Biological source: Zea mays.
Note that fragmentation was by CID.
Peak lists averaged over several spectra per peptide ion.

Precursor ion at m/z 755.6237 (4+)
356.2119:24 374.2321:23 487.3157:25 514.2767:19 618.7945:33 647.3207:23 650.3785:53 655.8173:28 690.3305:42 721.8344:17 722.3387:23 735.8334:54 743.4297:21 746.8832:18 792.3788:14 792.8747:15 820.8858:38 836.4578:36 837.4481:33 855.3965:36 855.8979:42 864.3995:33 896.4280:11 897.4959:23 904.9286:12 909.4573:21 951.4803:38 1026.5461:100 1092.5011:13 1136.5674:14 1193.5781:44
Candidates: {"FSTITHHASVTQC[+57.0215]LGSVGGQDWYLGVAK": "fairly high"}
PTMs: carbamidomethylation on C13
Cleavages seen: 12 of 27
Residues the ladder does not order: F1-Q12, G19-Q20, G25-K28
Fragment ions:
374.23  y4
487.32  y5
650.38  y6
655.82  b12^2
690.33  y13^2
735.83  b13^2
792.38  b14^2
792.87  b14^2 iso1
820.89  b15^2
836.46  y7
837.45  y7 iso1
855.40  y16^2
855.90  b16-17^2
864.40  b16^2
904.93  b17-18^2
951.48  y8
1092.50  b21^2
1136.57  y10
1193.58  y11